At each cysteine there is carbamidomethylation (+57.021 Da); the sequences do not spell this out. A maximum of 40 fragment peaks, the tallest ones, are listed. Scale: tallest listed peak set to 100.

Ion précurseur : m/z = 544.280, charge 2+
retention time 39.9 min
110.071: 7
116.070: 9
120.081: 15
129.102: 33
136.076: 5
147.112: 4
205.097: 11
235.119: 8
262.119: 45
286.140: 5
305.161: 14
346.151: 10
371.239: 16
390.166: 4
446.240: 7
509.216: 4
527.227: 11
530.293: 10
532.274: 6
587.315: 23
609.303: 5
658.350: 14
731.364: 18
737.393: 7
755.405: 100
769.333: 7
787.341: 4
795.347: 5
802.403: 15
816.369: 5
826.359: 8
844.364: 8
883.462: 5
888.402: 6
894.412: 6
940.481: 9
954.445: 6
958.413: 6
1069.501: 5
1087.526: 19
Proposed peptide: FGGAPAGPAGTGK, 0.99
Formula: C48H74N14O15
Ions assigned: 120.081 [imm(F)], 129.102 [y(1)-H2O], 147.112 [y(1)], 205.097 [b(2)], 262.119 [b(3)], 530.293 [y(6)], 587.315 [y(7)], 658.350 [y(8)], 737.393 [y(9)-H2O], 755.405 [y(9)], 883.462 [y(11)], 940.481 [y(12)]
Looks chimeric with: GDIAAQAEANK (2+, m/z 544.27): 286.140 [b(3)], 532.274 [y(5)], 731.364 [y(7)], 802.403 [y(8)]

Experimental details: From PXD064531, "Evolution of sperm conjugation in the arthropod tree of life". Experimental condition: organism: Cuerna striata; material: spermatostyles (pooled from several males); extract: SDS-PAGE gel slice, in-gel tryptic digest; fraction: gel slice 2. The protein sample was treated with trypsin for digestion. Acquisition was done on Orbitrap Fusion Lumos.